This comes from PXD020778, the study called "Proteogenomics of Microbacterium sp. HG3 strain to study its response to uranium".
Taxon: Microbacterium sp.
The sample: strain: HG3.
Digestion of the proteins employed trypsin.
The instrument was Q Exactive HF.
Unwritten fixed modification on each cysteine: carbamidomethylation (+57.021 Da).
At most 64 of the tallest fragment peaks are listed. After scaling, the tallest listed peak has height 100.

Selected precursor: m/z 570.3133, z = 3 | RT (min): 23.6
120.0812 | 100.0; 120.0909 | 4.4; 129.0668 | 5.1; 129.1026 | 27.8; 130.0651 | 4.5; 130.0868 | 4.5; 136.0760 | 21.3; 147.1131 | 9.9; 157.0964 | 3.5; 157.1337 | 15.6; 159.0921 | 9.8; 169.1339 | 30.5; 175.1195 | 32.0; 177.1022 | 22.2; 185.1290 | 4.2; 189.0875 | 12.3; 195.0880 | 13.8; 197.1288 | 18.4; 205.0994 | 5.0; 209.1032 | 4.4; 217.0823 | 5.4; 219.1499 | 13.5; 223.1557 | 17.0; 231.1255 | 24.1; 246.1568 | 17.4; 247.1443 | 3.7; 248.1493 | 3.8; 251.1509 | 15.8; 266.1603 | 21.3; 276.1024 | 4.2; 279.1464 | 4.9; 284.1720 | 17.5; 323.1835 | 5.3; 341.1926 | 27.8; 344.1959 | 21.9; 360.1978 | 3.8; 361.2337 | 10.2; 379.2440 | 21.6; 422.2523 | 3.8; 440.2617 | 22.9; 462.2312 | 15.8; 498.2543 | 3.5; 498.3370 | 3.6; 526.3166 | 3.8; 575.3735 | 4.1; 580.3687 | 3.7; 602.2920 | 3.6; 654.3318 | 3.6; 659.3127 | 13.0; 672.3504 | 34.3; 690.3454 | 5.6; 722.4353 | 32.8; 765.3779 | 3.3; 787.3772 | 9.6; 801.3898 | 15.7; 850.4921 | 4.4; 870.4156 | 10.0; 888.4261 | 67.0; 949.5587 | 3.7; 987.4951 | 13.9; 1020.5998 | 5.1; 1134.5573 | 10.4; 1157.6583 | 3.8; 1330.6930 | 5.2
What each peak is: 147.1131: y1 +K, 284.1720: y2 +H, 341.1926: y3 +G, 440.2617: y4 +V, 672.3504: y6 +TM, 801.3898: y7 +E, 888.4261: y8 +S, 987.4951: y9 +V, 1134.5573: y10 +F, 1330.6930: y12 +PV, 266.1603: b2 +KH, 379.2440: b3 +I, 575.3735: b5 +PV, 722.4353: b6 +F, 129.1026: y1-H2O, 130.0868: y1-NH3, 323.1835: y3-H2O, 422.2523: y4-H2O, 654.3318: y6-H2O, 870.4156: y8-H2O, 248.1493: b2-H2O, 361.2337: b3-H2O, 157.0964: internal VG, 169.1339: internal PV-CO, 189.0875: internal SE-CO, 195.0880: internal GH, 197.1288: internal PV, 217.0823: internal SE, 219.1499: internal VF-CO, 223.1557: internal HI-CO, 247.1443: internal VF, 251.1509: internal HI, 344.1959: internal PVF, 120.0812: immonium F
Candidates, best first:
1. KHIPVFVSETMVGHK [firm]
Theoretical neutral mass: 1707.9130 Da
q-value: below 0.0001
From protein: 30S ribosomal protein S19 (rpsS, A0ACD4B4A0)
Order not shown by the fragments: K1-H2, P4-V5, T10-M11